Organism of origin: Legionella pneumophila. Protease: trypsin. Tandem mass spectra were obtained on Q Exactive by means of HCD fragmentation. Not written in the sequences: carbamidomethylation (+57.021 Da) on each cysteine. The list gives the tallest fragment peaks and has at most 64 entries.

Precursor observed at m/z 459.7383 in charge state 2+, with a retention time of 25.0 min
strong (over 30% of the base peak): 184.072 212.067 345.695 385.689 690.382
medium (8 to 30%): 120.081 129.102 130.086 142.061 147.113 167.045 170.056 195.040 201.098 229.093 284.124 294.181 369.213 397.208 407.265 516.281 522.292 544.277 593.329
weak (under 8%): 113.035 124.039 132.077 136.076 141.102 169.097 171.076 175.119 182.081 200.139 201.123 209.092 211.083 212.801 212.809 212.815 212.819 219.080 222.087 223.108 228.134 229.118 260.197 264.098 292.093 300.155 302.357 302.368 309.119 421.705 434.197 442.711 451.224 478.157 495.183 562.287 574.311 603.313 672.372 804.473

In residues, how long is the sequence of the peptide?
8 amino acid residues.

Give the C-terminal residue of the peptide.
Lysine (K).

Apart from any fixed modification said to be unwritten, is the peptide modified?
Negative.

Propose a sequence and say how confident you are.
{"NNPADLFK": "very strong, 99%"}

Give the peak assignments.
120.081	imm(F)
129.102	y1-18
130.086	y1-17
141.102	int. PA-28
147.113	y1
169.097	int. PA
201.098	a2
201.123	int. DL-28
211.083	b2-18
212.067	b2-17
229.093	b2
229.118	int. DL
284.124	int. PAD
294.181	y2
300.155	int. ADL
309.119	b3-17
345.695	y6(2+)
397.208	int. PADL
407.265	y3
451.224	precursor-17(2+)
495.183	b5-17
522.292	y4
544.277	int. PADLF
593.329	y5
672.372	y6-18
690.382	y6

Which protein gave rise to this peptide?
Outer membrane protein (JBK99_12835, A0A378KCP8), residues 30 to 37 (other genes whose proteins hold it: 4).